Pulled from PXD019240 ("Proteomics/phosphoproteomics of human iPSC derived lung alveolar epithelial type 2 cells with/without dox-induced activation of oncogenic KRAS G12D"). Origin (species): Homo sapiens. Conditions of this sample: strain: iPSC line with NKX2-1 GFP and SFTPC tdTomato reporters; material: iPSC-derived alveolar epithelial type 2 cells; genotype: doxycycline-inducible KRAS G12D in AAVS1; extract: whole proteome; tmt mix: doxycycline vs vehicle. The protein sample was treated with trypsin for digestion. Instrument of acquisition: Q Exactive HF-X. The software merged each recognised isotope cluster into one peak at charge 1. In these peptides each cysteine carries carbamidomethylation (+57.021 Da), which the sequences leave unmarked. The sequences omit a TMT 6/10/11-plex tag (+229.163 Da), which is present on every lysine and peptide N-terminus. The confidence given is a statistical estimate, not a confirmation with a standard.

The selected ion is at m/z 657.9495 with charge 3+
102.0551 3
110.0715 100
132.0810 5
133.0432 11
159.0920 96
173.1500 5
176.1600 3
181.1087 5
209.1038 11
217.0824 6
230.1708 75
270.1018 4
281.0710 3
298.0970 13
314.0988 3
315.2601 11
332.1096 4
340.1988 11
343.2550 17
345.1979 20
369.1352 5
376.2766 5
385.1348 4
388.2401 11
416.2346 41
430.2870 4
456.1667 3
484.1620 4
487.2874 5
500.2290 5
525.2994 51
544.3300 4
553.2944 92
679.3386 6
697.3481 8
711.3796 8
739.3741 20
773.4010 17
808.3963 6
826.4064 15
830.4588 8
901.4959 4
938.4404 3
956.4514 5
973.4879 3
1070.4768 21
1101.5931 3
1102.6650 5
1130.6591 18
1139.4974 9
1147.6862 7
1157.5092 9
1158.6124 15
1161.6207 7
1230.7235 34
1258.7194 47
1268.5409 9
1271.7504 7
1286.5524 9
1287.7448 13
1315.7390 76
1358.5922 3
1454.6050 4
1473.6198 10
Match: DAHWSEDSEADCHAL (prob. 0.99)
Modified residues: only the fixed ones; Molecular formula: C79[13C]4H119N22[15N]O31S; Calculated monoisotopic mass: 1970.8268 Da; Precursor mass error: -0.0 ppm; Share of listed intensity explained: 65%; Backbone bonds with an ion: 10 of 14; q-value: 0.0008; Protein: ADP-ribose pyrophosphatase, mitochondrial (NUDT9, Q9BW91); Protein positions: 336-350; Observed mass: 1970.827 Da; Order not fixed by the main ion series: E6-D7, A10-D11, H13-L15
Fragment assignments:
102.0551 3 E immonium
110.0715 100 H immonium
132.0810 5 unassigned
133.0432 11 C(cam) immonium
159.0920 96 W immonium
173.1500 5 unassigned
176.1600 3 unassigned
181.1087 5 internal-AH-28
209.1038 11 internal-AH
217.0824 6 internal-SE
230.1708 75 tag ion
270.1018 4 internal-CH-28
281.0710 3 unassigned
298.0970 13 internal-CH
314.0988 3 internal-SED-18
315.2601 11 unassigned
332.1096 4 internal-SED
340.1988 11 y3
343.2550 17 unassigned
345.1979 20 b1
369.1352 5 internal-CHA
376.2766 5 unassigned
385.1348 4 unassigned
388.2401 11 a2
416.2346 41 b2
430.2870 4 unassigned
456.1667 3 unassigned
484.1620 4 internal-ADCH
487.2874 5 unassigned
500.2290 5 y4
525.2994 51 a3
544.3300 4 unassigned
553.2944 92 b3
679.3386 6 unassigned
697.3481 8 unassigned
711.3796 8 a4
739.3741 20 b4
773.4010 17 unassigned
808.3963 6 b5-18
826.4064 15 b5
830.4588 8 unassigned
901.4959 4 unassigned
938.4404 3 unassigned
956.4514 5 unassigned
973.4879 3 unassigned
1070.4768 21 b7
1101.5931 3 unassigned
1102.6650 5 unassigned
1130.6591 18 unassigned
1139.4974 9 b8-18
1147.6862 7 unassigned
1157.5092 9 b8
1158.6124 15 unassigned
1161.6207 7 unassigned
1230.7235 34 unassigned
1258.7194 47 unassigned
1268.5409 9 b9-18
1271.7504 7 unassigned
1286.5524 9 b9
1287.7448 13 unassigned
1315.7390 76 unassigned
1358.5922 3 unassigned
1454.6050 4 b11-18
1473.6198 10 unassigned